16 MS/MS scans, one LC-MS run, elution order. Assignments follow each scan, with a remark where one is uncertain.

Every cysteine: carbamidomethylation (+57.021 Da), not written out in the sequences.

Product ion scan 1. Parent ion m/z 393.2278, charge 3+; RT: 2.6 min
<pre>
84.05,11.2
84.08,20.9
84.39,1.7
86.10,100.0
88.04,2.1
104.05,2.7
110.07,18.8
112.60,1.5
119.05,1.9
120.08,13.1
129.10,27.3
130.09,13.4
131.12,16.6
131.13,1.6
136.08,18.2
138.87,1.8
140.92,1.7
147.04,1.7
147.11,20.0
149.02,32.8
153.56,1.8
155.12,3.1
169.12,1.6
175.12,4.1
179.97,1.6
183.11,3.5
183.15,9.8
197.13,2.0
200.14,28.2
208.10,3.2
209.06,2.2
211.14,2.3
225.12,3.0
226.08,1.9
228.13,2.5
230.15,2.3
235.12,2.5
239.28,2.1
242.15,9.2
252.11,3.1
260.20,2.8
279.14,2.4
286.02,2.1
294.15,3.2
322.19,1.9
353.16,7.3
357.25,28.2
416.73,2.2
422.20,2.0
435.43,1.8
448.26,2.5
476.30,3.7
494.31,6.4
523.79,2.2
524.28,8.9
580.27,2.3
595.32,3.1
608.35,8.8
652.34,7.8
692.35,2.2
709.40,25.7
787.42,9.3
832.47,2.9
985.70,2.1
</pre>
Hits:
* LQNITNHPLK: high, 99%
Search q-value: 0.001
Fragment assignments: 147.11 (y1) | 260.20 (y2) | 357.25 (y3) | 494.31 (y4) | 608.35 (y5) | 709.40 (y6) | 242.15 (b2) | 129.10 (y1-18) | 130.09 (y1-17) | 476.30 (y4-18) | 523.79 (y9-18(2+)) | 524.28 (y9-17(2+)) | 225.12 (b2-17) | 183.15 (PL-28 internal) | 200.14 (NI-28 internal) | 211.14 (PL internal) | 228.13 (NI internal) | 235.12 (HP internal) | 252.11 (NH internal) | 353.16 (TNH internal) | 84.05 (Imm-Q-17) | 84.08 (Imm-K-17) | 86.10 (Imm-L/I) | 110.07 (Imm-H)

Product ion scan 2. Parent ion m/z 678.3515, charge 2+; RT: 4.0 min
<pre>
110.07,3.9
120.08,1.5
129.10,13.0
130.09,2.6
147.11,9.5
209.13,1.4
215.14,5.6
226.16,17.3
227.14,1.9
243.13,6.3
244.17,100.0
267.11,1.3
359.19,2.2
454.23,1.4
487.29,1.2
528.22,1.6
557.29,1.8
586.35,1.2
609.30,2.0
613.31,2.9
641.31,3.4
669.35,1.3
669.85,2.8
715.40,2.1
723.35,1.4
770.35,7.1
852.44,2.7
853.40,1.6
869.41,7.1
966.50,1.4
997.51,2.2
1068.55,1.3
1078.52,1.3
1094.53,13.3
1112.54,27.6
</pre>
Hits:
* IEFNHEVKDPK: high, 99%
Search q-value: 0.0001
Protein: Heme oxygenase HugZ (hugZ, O25087)
Residues: 55-65
Fragment assignments: 147.11 (y1) | 244.17 (y2) | 359.19 (y3) | 487.29 (y4) | 586.35 (y5) | 715.40 (y6) | 966.50 (y8) | 557.29 (y9(2+)) | 243.13 (b2) | 641.31 (b5) | 770.35 (b6) | 869.41 (b7) | 997.51 (b8) | 1112.54 (b9) | 129.10 (y1-18) | 130.09 (y1-17) | 226.16 (y2-18) | 227.14 (y2-17) | 1094.53 (b9-18) | 215.14 (a2) | 613.31 (a5) | 669.35 (precursor-18(2+)) | 267.11 (HE internal) | 528.22 (EFNH internal) | 110.07 (Imm-H) | 120.08 (Imm-F)

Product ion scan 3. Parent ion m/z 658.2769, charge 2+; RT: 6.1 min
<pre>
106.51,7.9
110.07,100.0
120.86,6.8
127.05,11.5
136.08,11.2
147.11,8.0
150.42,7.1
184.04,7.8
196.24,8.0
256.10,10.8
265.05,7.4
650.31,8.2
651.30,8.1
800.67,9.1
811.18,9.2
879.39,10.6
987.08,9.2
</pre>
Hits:
* GSEYNDLM(ox)DQK: fairly high, 90%
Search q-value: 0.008
Protein: Chorismate synthase (aroC, P56122)
Residues: 259-269
Fragment assignments: 147.11 (y1) | 650.31 (y5) | 879.39 (y7) | 127.05 (b2-18) | 256.10 (b3-18) | 136.08 (Imm-Y)

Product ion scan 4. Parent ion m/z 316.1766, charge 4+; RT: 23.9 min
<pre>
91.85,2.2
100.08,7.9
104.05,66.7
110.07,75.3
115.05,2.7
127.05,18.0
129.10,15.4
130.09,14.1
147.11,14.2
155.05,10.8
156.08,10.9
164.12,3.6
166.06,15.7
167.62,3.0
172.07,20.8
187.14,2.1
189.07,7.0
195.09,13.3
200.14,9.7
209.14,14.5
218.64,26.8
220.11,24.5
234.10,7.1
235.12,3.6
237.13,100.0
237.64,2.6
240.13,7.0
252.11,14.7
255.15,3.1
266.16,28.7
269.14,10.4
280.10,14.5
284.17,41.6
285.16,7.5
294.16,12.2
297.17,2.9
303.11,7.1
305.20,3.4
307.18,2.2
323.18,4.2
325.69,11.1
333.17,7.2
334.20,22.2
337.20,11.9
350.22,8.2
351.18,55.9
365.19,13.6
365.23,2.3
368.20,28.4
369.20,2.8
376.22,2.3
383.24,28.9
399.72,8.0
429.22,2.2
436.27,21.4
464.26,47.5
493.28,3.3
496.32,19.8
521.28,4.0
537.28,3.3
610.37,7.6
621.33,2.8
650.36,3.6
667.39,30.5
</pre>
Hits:
* VHGGIMGNIVHK: high, 99%
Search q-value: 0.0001
Fragment assignments: 147.11 (y1) | 284.17 (y2) | 383.24 (y3) | 496.32 (y4) | 610.37 (y5) | 667.39 (y6) | 334.20 (y6(2+)) | 399.72 (y7(2+)) | 237.13 (b2) | 294.16 (b3) | 351.18 (b4) | 464.26 (b5) | 129.10 (y1-18) | 130.09 (y1-17) | 297.17 (y5-17(2+)) | 650.36 (y6-17) | 325.69 (y6-17(2+)) | 333.17 (b4-18) | 209.14 (a2) | 266.16 (a3) | 323.18 (a4) | 436.27 (a5) | 115.05 (GG internal) | 172.07 (GN internal) | 189.07 (MG internal) | 195.09 (HG internal) | 252.11 (HGG internal) | 285.16 (GNI internal) | 303.11 (MGN internal) | 350.22 (IVH internal) | 365.19 (HGGI internal) | 104.05 (Imm-M) | 110.07 (Imm-H)

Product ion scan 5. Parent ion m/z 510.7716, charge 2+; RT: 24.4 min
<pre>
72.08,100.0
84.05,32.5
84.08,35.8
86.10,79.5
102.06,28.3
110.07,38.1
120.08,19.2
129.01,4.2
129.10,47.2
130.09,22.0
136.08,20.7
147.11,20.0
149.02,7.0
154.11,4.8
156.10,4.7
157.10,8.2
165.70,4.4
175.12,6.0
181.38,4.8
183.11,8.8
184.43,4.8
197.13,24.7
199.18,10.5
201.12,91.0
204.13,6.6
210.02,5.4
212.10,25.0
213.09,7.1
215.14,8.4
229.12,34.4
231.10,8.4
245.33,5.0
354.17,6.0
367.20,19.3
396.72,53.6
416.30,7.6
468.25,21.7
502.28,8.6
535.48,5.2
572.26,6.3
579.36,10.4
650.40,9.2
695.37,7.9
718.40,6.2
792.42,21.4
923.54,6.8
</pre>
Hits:
* VEPNLTYGK: high, 99%
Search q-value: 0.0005
Protein: Lysine--tRNA ligase (lysS, P56126)
Residues: 349-357
Fragment assignments: 147.11 (y1) | 204.13 (y2) | 367.20 (y3) | 468.25 (y4) | 695.37 (y6) | 792.42 (y7) | 396.72 (y7(2+)) | 229.12 (b2) | 129.10 (y1-18) | 130.09 (y1-17) | 201.12 (a2) | 197.13 (LT-18 internal) | 212.10 (PN internal) | 215.14 (LT internal) | 72.08 (Imm-V) | 84.05 (Imm-E-18) | 84.08 (Imm-K-17) | 86.10 (Imm-L/I) | 102.06 (Imm-E) | 136.08 (Imm-Y)

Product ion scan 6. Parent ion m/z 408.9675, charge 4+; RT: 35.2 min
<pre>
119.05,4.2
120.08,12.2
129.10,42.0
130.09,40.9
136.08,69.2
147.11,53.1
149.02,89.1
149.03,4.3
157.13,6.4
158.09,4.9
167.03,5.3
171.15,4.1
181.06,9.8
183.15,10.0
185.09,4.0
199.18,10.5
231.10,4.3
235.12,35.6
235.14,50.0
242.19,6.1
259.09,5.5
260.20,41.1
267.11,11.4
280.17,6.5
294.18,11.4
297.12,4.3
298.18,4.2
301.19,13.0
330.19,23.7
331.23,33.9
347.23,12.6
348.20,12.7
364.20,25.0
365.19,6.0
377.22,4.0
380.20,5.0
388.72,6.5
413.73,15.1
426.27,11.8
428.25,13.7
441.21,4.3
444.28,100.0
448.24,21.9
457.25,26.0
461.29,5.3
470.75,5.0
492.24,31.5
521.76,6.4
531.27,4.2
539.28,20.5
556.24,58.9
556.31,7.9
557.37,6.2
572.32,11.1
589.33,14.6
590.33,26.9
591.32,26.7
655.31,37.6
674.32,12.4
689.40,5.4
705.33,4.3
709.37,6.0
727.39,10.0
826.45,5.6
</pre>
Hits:
* HPLLEHVSM(ox)QNALK: high, 99%
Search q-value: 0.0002
Protein: Polyamine aminopropyltransferase (speE, O25503)
Residues: 173-186
Fragment assignments: 147.11 (y1) | 260.20 (y2) | 331.23 (y3) | 235.12 (b2) | 348.20 (b3) | 461.29 (b4) | 590.33 (b5) | 727.39 (b6) | 364.20 (b6(2+)) | 826.45 (b7) | 413.73 (b7(2+)) | 457.25 (b8(2+)) | 129.10 (y1-18) | 130.09 (y1-17) | 242.19 (y2-18) | 428.25 (y4-17) | 556.31 (y5-17) | 330.19 (b3-18) | 572.32 (b5-18) | 709.37 (b6-18) | 448.24 (b8-18(2+)) | 521.76 (b9-18(2+)) | 689.40 (PLLEHV internal)

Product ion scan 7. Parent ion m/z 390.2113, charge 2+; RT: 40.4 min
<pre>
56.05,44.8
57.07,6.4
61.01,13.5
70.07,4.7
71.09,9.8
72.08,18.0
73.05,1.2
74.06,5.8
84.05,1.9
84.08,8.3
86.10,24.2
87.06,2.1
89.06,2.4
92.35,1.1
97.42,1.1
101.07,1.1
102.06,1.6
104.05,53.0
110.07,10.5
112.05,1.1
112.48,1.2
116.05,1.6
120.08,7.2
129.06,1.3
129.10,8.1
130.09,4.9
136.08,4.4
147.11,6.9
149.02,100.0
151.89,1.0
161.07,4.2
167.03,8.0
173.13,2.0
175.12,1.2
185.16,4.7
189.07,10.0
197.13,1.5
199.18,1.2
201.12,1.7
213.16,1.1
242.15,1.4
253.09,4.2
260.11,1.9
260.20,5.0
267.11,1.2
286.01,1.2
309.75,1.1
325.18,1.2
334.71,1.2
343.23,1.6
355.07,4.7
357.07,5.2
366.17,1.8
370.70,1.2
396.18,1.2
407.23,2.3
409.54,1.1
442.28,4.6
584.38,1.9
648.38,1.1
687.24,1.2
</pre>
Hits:
* MGALM(ox)LK: high, 99%
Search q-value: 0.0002
Protein: Phosphate acyltransferase (plsX, O24993)
Residues: 254-260
Fragment assignments: 147.11 (y1) | 260.20 (y2) | 407.23 (y3) | 648.38 (y6) | 189.07 (b2) | 260.11 (b3) | 129.10 (y1-18) | 130.09 (y1-17) | 343.23 (y3-64) | 584.38 (y6-64) | 161.07 (a2) | 242.15 (GAL internal) | 84.08 (Imm-K-17) | 86.10 (Imm-L/I) | 104.05 (Imm-M)

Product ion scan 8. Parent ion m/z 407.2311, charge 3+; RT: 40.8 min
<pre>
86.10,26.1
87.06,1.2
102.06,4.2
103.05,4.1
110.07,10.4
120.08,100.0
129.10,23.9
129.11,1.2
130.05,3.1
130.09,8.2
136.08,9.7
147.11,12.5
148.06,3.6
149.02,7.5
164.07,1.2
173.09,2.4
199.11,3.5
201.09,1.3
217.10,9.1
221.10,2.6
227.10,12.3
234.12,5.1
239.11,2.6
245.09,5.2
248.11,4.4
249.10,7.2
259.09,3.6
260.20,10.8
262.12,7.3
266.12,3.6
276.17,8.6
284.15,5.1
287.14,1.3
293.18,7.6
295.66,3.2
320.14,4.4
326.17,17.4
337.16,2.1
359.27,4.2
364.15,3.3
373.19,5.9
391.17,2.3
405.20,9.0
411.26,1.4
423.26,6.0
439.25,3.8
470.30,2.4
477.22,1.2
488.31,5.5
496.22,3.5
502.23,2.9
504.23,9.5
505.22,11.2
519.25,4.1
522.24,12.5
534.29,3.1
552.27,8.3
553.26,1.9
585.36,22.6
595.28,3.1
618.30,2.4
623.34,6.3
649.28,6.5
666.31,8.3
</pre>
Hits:
* QHAANLPEVIK: high, 99%
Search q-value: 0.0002
Fragment assignments: 147.11 (y1) | 260.20 (y2) | 359.27 (y3) | 488.31 (y4) | 585.36 (y5) | 293.18 (y5(2+)) | 266.12 (b2) | 337.16 (b3) | 522.24 (b5) | 129.10 (y1-18) | 130.09 (y1-17) | 470.30 (y4-18) | 248.11 (b2-18) | 249.10 (b2-17) | 320.14 (b3-17) | 391.17 (b4-17) | 504.23 (b5-18) | 505.22 (b5-17) | 618.30 (b6-17) | 326.17 (PEV internal) | 439.25 (LPEV internal) | 86.10 (Imm-L/I) | 87.06 (Imm-N) | 102.06 (Imm-E) | 110.07 (Imm-H)

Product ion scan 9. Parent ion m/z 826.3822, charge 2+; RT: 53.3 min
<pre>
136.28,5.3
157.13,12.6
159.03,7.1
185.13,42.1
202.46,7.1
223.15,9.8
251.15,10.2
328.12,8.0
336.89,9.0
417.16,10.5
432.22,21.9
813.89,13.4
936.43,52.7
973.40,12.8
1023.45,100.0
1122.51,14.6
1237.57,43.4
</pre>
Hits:
* IAETDVSGANFDGNNK: fairly high, 90%
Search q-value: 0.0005
Fragment assignments: 432.22 (y4) | 936.43 (y9) | 1023.45 (y10) | 1122.51 (y11) | 185.13 (b2) | 157.13 (a2) | 417.16 (AETD internal)

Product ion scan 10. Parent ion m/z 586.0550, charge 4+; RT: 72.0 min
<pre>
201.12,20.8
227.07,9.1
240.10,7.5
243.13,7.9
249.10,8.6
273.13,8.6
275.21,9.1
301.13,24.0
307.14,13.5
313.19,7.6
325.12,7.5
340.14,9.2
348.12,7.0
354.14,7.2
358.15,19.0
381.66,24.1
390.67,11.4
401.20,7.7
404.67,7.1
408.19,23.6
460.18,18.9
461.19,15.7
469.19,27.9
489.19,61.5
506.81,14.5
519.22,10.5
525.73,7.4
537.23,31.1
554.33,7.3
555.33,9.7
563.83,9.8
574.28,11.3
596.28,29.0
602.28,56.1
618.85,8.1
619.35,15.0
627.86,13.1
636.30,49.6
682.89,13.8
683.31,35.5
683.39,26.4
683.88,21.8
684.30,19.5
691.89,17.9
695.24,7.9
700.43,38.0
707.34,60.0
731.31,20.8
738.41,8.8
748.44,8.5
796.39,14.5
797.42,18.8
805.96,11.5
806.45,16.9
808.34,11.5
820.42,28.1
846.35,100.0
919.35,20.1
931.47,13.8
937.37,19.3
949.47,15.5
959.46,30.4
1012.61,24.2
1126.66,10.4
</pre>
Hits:
* HYGMLEDIQQNPSKPTNLKK: medium, 65%
* HYGMLEDIQQNPSKPTNIKK: very low, 35%
The sequence fits with Ile and with Leu.
Fragment assignments under the best match: 275.21 (y2) | 700.43 (y6) | 1012.61 (y9) | 506.81 (y9(2+)) | 1126.66 (y10) | 563.83 (y10(2+)) | 627.86 (y11(2+)) | 691.89 (y12(2+)) | 748.44 (y13(2+)) | 805.96 (y14(2+)) | 301.13 (b2) | 358.15 (b3) | 489.19 (b4) | 602.28 (b5) | 731.31 (b6) | 846.35 (b7) | 555.33 (y10-17(2+)) | 618.85 (y11-18(2+)) | 619.35 (y11-17(2+)) | 682.89 (y12-18(2+)) | 340.14 (b3-18) | 273.13 (a2) | 461.19 (a4) | 574.28 (a5) | 243.13 (LE internal) | 313.19 (PSK internal) | 554.33 (PTNLK internal) | 806.45 (y14(2+) iso1)
Probably mixed in: EHMHCIEIAVETCK [z=3] - 307.14 (y2) | 408.19 (y3) | 537.23 (y4) | 636.30 (y5) | 695.24 (b5) | 707.34 (y6) | 820.42 (y7) | 937.37 (b7) | 949.47 (y8)

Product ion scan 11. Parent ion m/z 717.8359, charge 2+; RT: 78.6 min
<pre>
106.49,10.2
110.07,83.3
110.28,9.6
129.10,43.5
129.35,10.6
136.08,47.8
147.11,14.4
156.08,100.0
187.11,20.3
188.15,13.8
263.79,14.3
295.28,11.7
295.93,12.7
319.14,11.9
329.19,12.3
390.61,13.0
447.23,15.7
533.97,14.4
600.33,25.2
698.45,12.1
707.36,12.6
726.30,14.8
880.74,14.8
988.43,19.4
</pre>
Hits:
* KGNFPNELESYH: fairly high, 90%
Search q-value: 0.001
Protein: 3-methyl-2-oxobutanoate hydroxymethyltransferase (panB, O25698)
Residues: 259-270
Fragment assignments: 156.08 (y1) | 319.14 (y2) | 988.43 (y8) | 447.23 (b4) | 110.07 (Imm-H) | 136.08 (Imm-Y)

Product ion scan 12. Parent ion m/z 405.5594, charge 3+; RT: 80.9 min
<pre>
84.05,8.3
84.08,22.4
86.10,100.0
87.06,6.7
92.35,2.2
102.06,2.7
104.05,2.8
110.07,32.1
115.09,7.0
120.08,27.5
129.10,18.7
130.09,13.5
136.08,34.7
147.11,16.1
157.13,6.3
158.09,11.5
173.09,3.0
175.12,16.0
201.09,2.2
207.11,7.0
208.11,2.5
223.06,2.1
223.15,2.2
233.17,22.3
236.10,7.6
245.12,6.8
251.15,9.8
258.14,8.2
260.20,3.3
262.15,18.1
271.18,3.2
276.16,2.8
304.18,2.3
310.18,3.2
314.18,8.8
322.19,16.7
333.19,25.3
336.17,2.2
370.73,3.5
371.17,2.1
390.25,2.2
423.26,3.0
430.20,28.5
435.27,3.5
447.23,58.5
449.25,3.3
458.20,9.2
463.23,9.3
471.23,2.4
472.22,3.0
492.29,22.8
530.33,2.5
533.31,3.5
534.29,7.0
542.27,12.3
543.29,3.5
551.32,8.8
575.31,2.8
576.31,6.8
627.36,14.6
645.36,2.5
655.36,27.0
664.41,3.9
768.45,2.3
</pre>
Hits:
* AIHLGYINASR: high, 99%
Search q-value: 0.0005
Protein: Protein translocase subunit SecD (secD, O26074)
Residues: 442-452
Fragment assignments: 175.12 (y1) | 262.15 (y2) | 333.19 (y3) | 447.23 (y4) | 322.19 (b3) | 435.27 (b4) | 492.29 (b5) | 655.36 (b6) | 768.45 (b7) | 158.09 (y1-17) | 245.12 (y2-17) | 430.20 (y4-17) | 543.29 (y5-17) | 304.18 (b3-18) | 157.13 (a2) | 627.36 (a6) | 223.15 (IH-28 internal) | 251.15 (IH internal) | 471.23 (HLGY internal) | 86.10 (Imm-L/I) | 87.06 (Imm-N) | 110.07 (Imm-H) | 136.08 (Imm-Y)

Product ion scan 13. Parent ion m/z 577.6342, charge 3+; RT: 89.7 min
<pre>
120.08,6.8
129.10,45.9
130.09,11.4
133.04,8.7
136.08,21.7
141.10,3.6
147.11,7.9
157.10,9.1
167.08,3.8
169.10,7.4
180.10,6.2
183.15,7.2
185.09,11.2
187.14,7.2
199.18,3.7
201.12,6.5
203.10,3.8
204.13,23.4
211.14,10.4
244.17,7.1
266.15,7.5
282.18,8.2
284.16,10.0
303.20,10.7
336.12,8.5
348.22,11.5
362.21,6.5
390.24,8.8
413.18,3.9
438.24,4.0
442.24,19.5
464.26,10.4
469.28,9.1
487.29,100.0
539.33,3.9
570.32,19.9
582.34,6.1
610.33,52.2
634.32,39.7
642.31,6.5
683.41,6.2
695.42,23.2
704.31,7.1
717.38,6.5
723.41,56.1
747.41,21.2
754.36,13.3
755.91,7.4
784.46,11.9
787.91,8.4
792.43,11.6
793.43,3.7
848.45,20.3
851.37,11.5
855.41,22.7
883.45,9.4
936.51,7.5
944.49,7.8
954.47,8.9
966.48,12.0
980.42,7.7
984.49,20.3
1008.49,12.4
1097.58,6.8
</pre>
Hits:
* GVERPAICTLM(ox)PSVGK: high, 99%
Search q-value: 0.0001
Protein: Phosphate acyltransferase (plsX, O24993)
Residues: 115-130
Fragment assignments: 147.11 (y1) | 204.13 (y2) | 303.20 (y3) | 390.24 (y4) | 487.29 (y5) | 634.32 (y6) | 747.41 (y7) | 848.45 (y8) | 1008.49 (y9) | 787.91 (y14(2+)) | 157.10 (b2) | 442.24 (b4) | 610.33 (b6) | 723.41 (b7) | 362.21 (b7(2+)) | 883.45 (b8) | 984.49 (b9) | 1097.58 (b10) | 130.09 (y1-17) | 469.28 (y5-18) | 570.32 (y6-64) | 683.41 (y7-64) | 784.46 (y8-64) | 944.49 (y9-64) | 755.91 (y14-64(2+)) | 966.48 (b9-18) | 129.10 (a2) | 582.34 (a6) | 695.42 (a7) | 141.10 (PA-28 internal) | 167.08 (PS-18 internal) | 169.10 (PA internal) | 185.09 (PS internal) | 266.15 (PSV-18 internal) | 282.18 (PAI internal) | 284.16 (PSV internal) | 133.04 (Imm-C(cam))

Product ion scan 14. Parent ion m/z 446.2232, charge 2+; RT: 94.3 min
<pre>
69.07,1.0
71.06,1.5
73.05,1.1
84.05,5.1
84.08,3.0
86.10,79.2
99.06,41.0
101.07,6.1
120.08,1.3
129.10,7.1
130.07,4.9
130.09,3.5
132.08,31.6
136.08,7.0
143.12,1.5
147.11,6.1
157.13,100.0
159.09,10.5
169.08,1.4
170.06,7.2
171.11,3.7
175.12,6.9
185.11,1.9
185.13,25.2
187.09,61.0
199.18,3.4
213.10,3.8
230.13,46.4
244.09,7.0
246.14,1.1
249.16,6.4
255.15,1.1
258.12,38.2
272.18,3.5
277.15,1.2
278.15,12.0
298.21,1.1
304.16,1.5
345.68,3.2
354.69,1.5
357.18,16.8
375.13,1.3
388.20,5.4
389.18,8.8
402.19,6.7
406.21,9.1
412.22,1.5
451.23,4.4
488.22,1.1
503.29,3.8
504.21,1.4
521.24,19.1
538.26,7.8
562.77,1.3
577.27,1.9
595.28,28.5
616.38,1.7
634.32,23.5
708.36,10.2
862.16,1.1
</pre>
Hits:
* AWIDQMK: high, 99%
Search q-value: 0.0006
Fragment assignments: 147.11 (y1) | 278.15 (y2) | 406.21 (y3) | 521.24 (y4) | 634.32 (y5) | 258.12 (b2) | 129.10 (y1-18) | 130.09 (y1-17) | 388.20 (y3-18) | 389.18 (y3-17) | 504.21 (y4-17) | 402.19 (y6-17(2+)) | 230.13 (a2) | 357.18 (IDQ internal) | 375.13 (DQM internal) | 488.22 (IDQM internal) | 84.05 (Imm-Q-17) | 84.08 (Imm-K-17) | 86.10 (Imm-L/I) | 101.07 (Imm-Q) | 159.09 (Imm-W)
Probably mixed in: AILGSFER [z=2] - 175.12 (y1) | 185.13 (b2) | 298.21 (b3) | 304.16 (y2) | 451.23 (y3) | 538.26 (y4) | 595.28 (y5) | 708.36 (y6)

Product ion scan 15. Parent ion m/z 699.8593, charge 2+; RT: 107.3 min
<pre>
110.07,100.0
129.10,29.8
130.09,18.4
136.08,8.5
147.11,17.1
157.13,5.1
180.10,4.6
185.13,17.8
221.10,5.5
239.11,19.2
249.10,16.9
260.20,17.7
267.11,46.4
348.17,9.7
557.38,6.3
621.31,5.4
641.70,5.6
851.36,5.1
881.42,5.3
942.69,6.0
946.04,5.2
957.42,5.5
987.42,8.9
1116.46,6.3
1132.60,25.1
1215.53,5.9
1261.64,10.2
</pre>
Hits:
* HEVSSVIEEELK: fairly high, 90%
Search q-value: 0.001
Fragment assignments: 147.11 (y1) | 260.20 (y2) | 1132.60 (y10) | 1261.64 (y11) | 267.11 (b2) | 881.42 (b8) | 129.10 (y1-18) | 130.09 (y1-17) | 249.10 (b2-18) | 348.17 (b3-18) | 239.11 (a2) | 110.07 (Imm-H)

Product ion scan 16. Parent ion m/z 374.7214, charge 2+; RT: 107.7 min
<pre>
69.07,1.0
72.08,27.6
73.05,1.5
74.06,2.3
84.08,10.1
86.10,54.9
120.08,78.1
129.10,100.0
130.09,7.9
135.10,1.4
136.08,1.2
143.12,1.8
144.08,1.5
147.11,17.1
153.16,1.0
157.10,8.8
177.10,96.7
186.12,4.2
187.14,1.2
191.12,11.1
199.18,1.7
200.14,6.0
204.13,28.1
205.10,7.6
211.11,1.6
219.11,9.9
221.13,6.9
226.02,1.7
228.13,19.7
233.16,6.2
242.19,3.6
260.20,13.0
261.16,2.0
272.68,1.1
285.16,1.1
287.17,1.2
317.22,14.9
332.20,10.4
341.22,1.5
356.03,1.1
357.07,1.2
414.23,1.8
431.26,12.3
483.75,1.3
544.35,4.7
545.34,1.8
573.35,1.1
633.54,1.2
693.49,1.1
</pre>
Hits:
* GFLNIGK: high, 99%
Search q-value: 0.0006
Fragment assignments: 147.11 (y1) | 204.13 (y2) | 317.22 (y3) | 431.26 (y4) | 544.35 (y5) | 272.68 (y5(2+)) | 205.10 (b2) | 129.10 (y1-18) | 130.09 (y1-17) | 186.12 (y2-18) | 414.23 (y4-17) | 177.10 (a2) | 200.14 (LN-28 internal) | 228.13 (LN internal) | 233.16 (FL-28 internal) | 261.16 (FL internal) | 285.16 (NIG internal) | 84.08 (Imm-K-17) | 86.10 (Imm-L/I) | 120.08 (Imm-F)

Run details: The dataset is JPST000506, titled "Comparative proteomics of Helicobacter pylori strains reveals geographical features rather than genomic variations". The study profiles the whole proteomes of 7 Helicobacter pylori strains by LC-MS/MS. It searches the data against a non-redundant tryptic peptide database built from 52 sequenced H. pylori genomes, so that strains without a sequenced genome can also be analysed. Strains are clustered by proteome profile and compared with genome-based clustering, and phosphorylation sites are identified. Recorded for this sample: organism: Helicobacter pylori. The proteins had been digested by trypsin.